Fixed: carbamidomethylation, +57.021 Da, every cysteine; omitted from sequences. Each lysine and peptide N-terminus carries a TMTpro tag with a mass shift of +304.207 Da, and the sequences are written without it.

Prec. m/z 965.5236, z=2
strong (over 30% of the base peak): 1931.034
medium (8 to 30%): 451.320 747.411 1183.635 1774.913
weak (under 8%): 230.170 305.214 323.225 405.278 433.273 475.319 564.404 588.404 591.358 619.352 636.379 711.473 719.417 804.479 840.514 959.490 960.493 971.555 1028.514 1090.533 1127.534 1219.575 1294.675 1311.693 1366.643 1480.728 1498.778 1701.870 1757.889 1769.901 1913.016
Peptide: QWQPDMEFIK
Certainty: 99%
Lower-ranked matches: none close
PTMs: only the fixed ones
Calculated mass: 1929.0316 Da
Mass error: +0.6 ppm
Cleavages seen: 8 of 9
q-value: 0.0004
Protein match: NADH dehydrogenase [ubiquinone] iron-sulfur protein 2, mitochondrial (NDUFS2, A0A9F2KV97)
Location: 32-41
Species: Python bivittatus
Fragment annotation:
451.320	y1
564.404	y2
711.473	y3
840.514	y4
971.555	y5
1183.635	y7
1311.693	y8
433.273	b1
619.352	b2
747.411	b3
959.490	b5
1090.533	b6
1219.575	b7
1366.643	b8
1294.675	y8-17
405.278	a1
591.358	a2
719.417	a3
305.214	tag ion

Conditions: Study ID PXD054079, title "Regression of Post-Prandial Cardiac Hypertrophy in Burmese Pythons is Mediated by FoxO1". Sample origin: Python bivittatus. Sample conditions: material: heart ventricle tissue; mixed: pooled feeding timepoints (TMT multiplex). Digestion of the proteins employed trypsin. Run on Q Exactive HF-X. The software merged each recognised isotope cluster into one peak at charge 1.